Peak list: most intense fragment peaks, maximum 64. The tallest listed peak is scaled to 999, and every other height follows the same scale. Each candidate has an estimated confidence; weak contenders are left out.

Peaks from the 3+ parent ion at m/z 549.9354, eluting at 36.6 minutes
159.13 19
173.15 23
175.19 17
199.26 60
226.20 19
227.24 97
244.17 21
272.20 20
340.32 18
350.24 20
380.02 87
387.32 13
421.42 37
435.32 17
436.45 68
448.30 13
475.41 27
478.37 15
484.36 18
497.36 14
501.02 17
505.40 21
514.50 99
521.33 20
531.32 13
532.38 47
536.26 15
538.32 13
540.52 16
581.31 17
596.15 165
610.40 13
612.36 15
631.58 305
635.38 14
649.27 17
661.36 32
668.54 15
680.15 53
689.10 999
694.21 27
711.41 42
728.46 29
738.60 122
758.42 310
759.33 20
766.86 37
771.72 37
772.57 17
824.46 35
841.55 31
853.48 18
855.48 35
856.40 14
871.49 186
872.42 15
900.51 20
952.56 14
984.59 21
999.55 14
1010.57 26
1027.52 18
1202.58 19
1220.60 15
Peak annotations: 173.15 (b2), 244.17 (a3), 272.20 (b3), 505.40 (y7-H2O++), 514.50 (y7++), 596.15 (y8++), 631.58 (y9++), 689.10 (y10++), 711.41 (y5-NH3), 728.46 (y5), 738.60 (y11++), 766.86 (y12++), 824.46 (y6-NH3), 841.55 (y6), 1010.57 (y7-NH3)
Proposed peptide: DGVDAYWIYSFRR
Confidence in the match: 99%
Other contenders: nothing close
Elemental formula: C77H106N20O21 | Theoretical neutral mass: 1646.7841 Da | Mass error: +0.1 ppm | Backbone bonds with an ion: 8 of 12 | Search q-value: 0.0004 | Precursor neutral mass: 1646.784 Da

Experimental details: The proteins had been digested by trypsin. MS/MS acquired on Orbitrap Fusion Lumos. Expect fragment mass errors of up to 0.5 m/z.